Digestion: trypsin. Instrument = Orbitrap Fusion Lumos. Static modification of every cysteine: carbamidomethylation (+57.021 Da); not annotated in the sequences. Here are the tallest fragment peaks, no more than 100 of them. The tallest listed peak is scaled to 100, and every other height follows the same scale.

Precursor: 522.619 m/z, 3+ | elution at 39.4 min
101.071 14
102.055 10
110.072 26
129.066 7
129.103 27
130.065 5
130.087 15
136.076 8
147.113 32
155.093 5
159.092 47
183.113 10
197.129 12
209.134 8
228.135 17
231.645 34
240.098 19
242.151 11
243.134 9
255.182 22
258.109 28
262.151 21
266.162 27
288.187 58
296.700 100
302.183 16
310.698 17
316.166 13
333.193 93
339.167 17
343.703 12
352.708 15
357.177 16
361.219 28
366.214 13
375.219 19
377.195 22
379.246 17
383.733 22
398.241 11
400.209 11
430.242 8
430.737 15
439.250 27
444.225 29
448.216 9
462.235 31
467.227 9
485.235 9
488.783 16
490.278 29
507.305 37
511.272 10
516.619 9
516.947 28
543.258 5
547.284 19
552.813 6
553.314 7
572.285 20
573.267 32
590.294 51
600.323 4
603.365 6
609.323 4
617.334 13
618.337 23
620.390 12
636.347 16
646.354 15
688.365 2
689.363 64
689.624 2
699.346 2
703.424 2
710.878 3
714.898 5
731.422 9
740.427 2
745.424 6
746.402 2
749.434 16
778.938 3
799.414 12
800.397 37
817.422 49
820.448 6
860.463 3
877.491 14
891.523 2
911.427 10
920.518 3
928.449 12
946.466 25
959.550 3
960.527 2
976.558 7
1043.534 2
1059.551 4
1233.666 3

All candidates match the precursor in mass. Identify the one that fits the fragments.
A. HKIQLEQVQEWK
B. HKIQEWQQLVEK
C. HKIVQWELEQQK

A.

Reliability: firm, 99%
Peak annotations: 101.071 [immonium Q], 102.055 [immonium E], 110.072 [immonium H], 129.103 [y1-H2O], 130.087 [y1-NH3], 147.113 [y1], 159.092 [immonium W], 228.135 [int QV], 240.098 [int EQ-H2O], 242.151 [int IQ], 243.134 [int LE], 258.109 [int EQ], 266.162 [b2], 302.183 [b5-NH3^2], 310.698 [b5^2], 316.166 [y2-NH3], 333.193 [y2], 339.167 [int EQV-H2O], 357.177 [int EQV], 366.214 [b6-H2O^2], 375.219 [b6^2], 379.246 [b3], 400.209 [y6-H2O^2], 430.242 [b7-H2O^2], 430.737 [b7-NH3^2], 439.250 [b7^2], 444.225 [y3-H2O], 462.235 [y3], 485.235 [int EQVQ], 488.783 [b8^2], 490.278 [b4-NH3], 507.305 [b4], 516.619 [prec-H2O^3], 516.947 [prec-NH3^3], 543.258 [int VQEW], 552.813 [b9^2], 553.314 [b9^2 iso1], 572.285 [y4-H2O], 573.267 [y4-NH3], 590.294 [y4], 603.365 [b5-NH3], 617.334 [b10^2], 620.390 [b5], 689.363 [y5], 714.898 [y11^2], 731.422 [b6-H2O], 749.434 [b6], 799.414 [y6-H2O], 800.397 [y6-NH3], 817.422 [y6], 860.463 [b7-NH3], 877.491 [b7], 928.449 [y7-H2O], 946.466 [y7], 976.558 [b8], 1059.551 [y8], 1233.666 [b10]